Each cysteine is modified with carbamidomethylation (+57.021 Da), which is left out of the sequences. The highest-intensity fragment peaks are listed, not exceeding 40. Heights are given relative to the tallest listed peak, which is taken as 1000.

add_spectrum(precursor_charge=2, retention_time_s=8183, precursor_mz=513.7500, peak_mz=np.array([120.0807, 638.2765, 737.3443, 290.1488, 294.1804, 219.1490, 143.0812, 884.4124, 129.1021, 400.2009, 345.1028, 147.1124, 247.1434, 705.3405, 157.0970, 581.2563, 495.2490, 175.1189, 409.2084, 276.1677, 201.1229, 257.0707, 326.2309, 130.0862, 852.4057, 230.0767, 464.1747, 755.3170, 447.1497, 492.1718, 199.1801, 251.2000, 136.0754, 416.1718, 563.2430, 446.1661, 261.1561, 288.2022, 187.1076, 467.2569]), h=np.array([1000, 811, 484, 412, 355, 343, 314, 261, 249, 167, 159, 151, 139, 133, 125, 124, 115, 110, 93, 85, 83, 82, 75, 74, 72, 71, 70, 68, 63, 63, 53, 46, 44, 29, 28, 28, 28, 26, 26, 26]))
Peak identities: 147.1124 [y1], 294.1804 [y2], 409.2084 [y3], 581.2563 [y5], 638.2765 [y6], 737.3443 [y7], 884.4124 [y8], 143.0812 [b1], 290.1488 [b2], 129.1021 [y1-H2O], 130.0862 [y1-NH3], 276.1677 [y2-H2O], 563.2430 [y5-H2O], 157.0970 [int. VG], 219.1490 [int. FV-CO], 230.0767 [int. GGD], 247.1434 [int. FV], 345.1028 [int. GGDD], 120.0807 [F immonium]
Best candidate: (carb)-VFVGGDDFK
ID confidence: 90%
Modified residues: carbamylation on the N-terminus
Monoisotopic mass: 1025.4818 Da
Error: +3.5 ppm
Intensity explained: 79%
From protein: Inositol-3-phosphate synthase 1 (ISYNA1, Q9NPH2)
Position in protein: 297-305
Species: Homo sapiens
Precursor neutral mass: 1025.485 Da
Order not shown by the fragments: G5-D6

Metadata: Organism(s): Homo sapiens. Sample conditions: run type: fraction series; strain: HEK293; material: cells; dose: 250 µg peptide; fraction: 01. Cleavage enzyme: trypsin. Fragmentation was done with HCD.